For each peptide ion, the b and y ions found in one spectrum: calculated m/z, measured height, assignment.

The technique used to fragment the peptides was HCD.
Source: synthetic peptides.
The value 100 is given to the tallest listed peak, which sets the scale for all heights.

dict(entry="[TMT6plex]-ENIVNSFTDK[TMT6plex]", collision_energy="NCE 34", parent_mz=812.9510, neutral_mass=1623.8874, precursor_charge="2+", peaks=[(359.213, 32, "b1"), (376.276, 100, "y1"), (473.256, 35, "b2"), (491.303, 13, "y2"), (586.340, 43, "b3"), (592.350, 17, "y3"), (685.408, 38, "b4"), (739.419, 13, "y4"), (799.451, 22, "b5"), (826.451, 21, "y5"), (886.483, 11, "b6"), (940.494, 32, "y6"), (1033.552, 6, "b7"), (1039.562, 24, "y7"), (1134.599, 5, "b8"), (1152.646, 7, "y8"), (1249.626, 28, "b9"), (1266.689, 12, "y9")])

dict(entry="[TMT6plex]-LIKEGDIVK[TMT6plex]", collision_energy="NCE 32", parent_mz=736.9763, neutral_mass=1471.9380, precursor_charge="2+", peaks=[(343.254, 100, "b1"), (376.276, 94, "y1"), (456.338, 79, "b2"), (475.344, 33, "y2"), (565.853, 3, "y8^2+"), (713.476, 26, "b4"), (760.477, 33, "y5"), (998.608, 32, "b7"), (1017.614, 62, "y7"), (1097.677, 27, "b8"), (1130.698, 51, "y8")])

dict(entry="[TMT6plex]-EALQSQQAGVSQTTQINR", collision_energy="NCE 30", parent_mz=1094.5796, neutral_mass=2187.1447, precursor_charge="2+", peaks=[(175.119, 31, "y1"), (289.162, 25, "y2"), (359.213, 73, "b1"), (402.246, 31, "y3"), (430.250, 85, "b2"), (530.305, 15, "y4"), (543.334, 92, "b3"), (631.352, 19, "y5"), (671.393, 100, "b4"), (732.400, 23, "y6"), (758.425, 38, "b5"), (860.458, 15, "y7"), (886.483, 46, "b6"), (947.490, 65, "y8"), (1014.542, 54, "b7"), (1046.559, 13, "y9"), (1103.580, 60, "y10"), (1142.600, 27, "b9"), (1174.617, 58, "y11"), (1241.669, 48, "b10"), (1302.676, 38, "y12"), (1328.701, 12, "b11"), (1430.735, 23, "y13"), (1456.759, 8, "b12"), (1517.767, 60, "y14"), (1557.807, 6, "b13"), (1645.825, 35, "y15"), (1658.855, 4, "b14"), (1758.909, 19, "y16"), (1786.913, 6, "b15"), (1829.946, 21, "y17"), (1899.997, 4, "b16")])

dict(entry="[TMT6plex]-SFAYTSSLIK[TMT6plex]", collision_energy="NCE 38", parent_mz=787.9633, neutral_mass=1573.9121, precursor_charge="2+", peaks=[(317.202, 59, "b1"), (376.276, 100, "y1"), (464.271, 46, "b2"), (489.360, 36, "y2"), (535.308, 57, "b3"), (602.444, 14, "y3"), (689.476, 15, "y4"), (698.371, 29, "b4"), (776.508, 20, "y5"), (799.419, 16, "b5"), (877.556, 19, "y6"), (886.451, 10, "b6"), (973.483, 16, "b7"), (1040.619, 12, "y7"), (1086.567, 11, "b8"), (1111.656, 7, "y8"), (1199.651, 8, "b9"), (1258.724, 5, "y9")])

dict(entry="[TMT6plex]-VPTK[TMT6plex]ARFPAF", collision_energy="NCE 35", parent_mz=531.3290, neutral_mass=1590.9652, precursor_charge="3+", peaks=[(166.086, 7, "y1"), (237.123, 1, "y2"), (329.239, 37, "b1"), (334.176, 12, "y3"), (442.802, 15, "b4^2+"), (478.321, 4, "b5^2+"), (481.245, 4, "y4"), (533.324, 1, "y7^2+"), (556.371, 5, "b6^2+"), (583.848, 1, "y8^2+"), (629.905, 1, "b7^2+"), (632.374, 100, "y9^2+"), (708.383, 2, "y6"), (713.950, 2, "b9^2+"), (1263.741, 3, "y9")])

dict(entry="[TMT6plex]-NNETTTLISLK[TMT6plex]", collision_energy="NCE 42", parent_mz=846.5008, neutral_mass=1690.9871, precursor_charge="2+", peaks=[(344.213, 65, "b1"), (376.276, 100, "y1"), (458.256, 43, "b2"), (489.360, 42, "y2"), (576.392, 82, "y3"), (587.299, 71, "b3"), (688.346, 36, "b4"), (689.476, 34, "y4"), (789.394, 34, "b5"), (802.560, 15, "y5"), (890.442, 58, "b6"), (903.608, 10, "y6"), (1003.526, 37, "b7"), (1105.703, 7, "y8"), (1116.610, 14, "b8"), (1203.642, 6, "b9"), (1234.746, 2, "y9")])

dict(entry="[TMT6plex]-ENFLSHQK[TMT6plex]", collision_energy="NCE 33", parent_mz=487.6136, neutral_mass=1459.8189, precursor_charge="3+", peaks=[(321.200, 60, "y3^2+"), (359.213, 4, "b1"), (364.716, 17, "y4^2+"), (376.276, 58, "y1"), (421.258, 2, "y5^2+"), (473.256, 34, "b2"), (479.253, 15, "b6^2+"), (504.334, 100, "y2"), (543.282, 14, "b7^2+"), (551.814, 3, "y7^2+"), (620.324, 56, "b3"), (641.393, 18, "y3"), (728.425, 22, "y4"), (733.408, 31, "b4"), (820.440, 49, "b5"), (841.509, 1, "y5"), (957.499, 2, "b6")])

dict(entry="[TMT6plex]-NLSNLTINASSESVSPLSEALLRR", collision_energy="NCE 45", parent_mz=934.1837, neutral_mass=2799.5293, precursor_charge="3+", peaks=[(175.119, 52, "y1"), (314.716, 4, "y5^2+"), (331.220, 5, "y2"), (344.213, 36, "b1"), (457.297, 23, "b2"), (527.822, 6, "y9^2+"), (544.329, 28, "b3"), (658.372, 100, "b4"), (771.456, 52, "b5"), (844.500, 12, "y7"), (872.504, 54, "b6"), (957.584, 4, "y8"), (985.588, 17, "b7"), (1054.637, 4, "y9"), (1099.631, 12, "b8"), (1141.669, 4, "y10"), (1170.668, 4, "b9")])

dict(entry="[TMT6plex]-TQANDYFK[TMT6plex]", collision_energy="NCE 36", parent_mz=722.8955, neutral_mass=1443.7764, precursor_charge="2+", peaks=[(331.218, 36, "b1"), (376.276, 49, "y1"), (459.276, 34, "b2"), (523.344, 32, "y2"), (530.314, 21, "b3"), (644.357, 18, "b4"), (686.407, 86, "y3"), (759.383, 100, "b5"), (801.434, 15, "y4"), (915.477, 24, "y5"), (922.447, 26, "b6"), (986.514, 27, "y6"), (1069.515, 19, "b7"), (1114.573, 18, "y7")])

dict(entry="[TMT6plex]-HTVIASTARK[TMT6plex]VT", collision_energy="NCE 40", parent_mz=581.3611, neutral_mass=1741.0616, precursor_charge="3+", peaks=[(110.071, 26, "imm H"), (120.066, 11, "y1"), (219.134, 7, "y2"), (234.642, 7, "b2^2+"), (284.176, 26, "b3^2+"), (340.718, 30, "b4^2+"), (366.750, 4, "y4^2+"), (367.229, 72, "b1"), (376.237, 18, "b5^2+"), (402.269, 10, "y5^2+"), (468.277, 52, "b2"), (531.827, 9, "y8^2+"), (567.345, 100, "b3"), (576.392, 31, "y3"), (583.846, 18, "b9^2+"), (588.369, 16, "y9^2+"), (637.903, 27, "y10^2+"), (680.429, 31, "b4"), (688.427, 62, "y11^2+"), (751.466, 21, "b5"), (762.475, 15, "b10^2+"), (991.610, 15, "y7"), (1062.647, 14, "y8"), (1175.731, 16, "y9"), (1274.799, 15, "y10"), (1375.847, 19, "y11")])

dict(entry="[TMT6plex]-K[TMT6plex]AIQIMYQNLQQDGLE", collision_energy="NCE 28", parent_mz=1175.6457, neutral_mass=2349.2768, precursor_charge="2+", peaks=[(148.060, 2, "y1"), (261.145, 4, "y2"), (433.193, 4, "y4"), (561.251, 31, "y5"), (587.428, 23, "b1"), (658.465, 13, "b2"), (689.310, 25, "y6"), (717.931, 22, "b8^2+"), (771.549, 29, "b3"), (774.952, 55, "b9^2+"), (802.394, 11, "y7"), (831.494, 68, "b10^2+"), (895.524, 63, "b11^2+"), (899.608, 32, "b4"), (916.437, 9, "y8"), (959.553, 52, "b12^2+"), (1012.692, 44, "b5"), (1017.066, 100, "b13^2+"), (1044.496, 9, "y9"), (1045.577, 50, "b14^2+"), (1102.119, 52, "b15^2+"), (1143.732, 43, "b6"), (1207.559, 6, "y10"), (1306.796, 28, "b7"), (1434.854, 22, "b8"), (1548.897, 11, "b9"), (1661.981, 13, "b10"), (1790.040, 6, "b11")])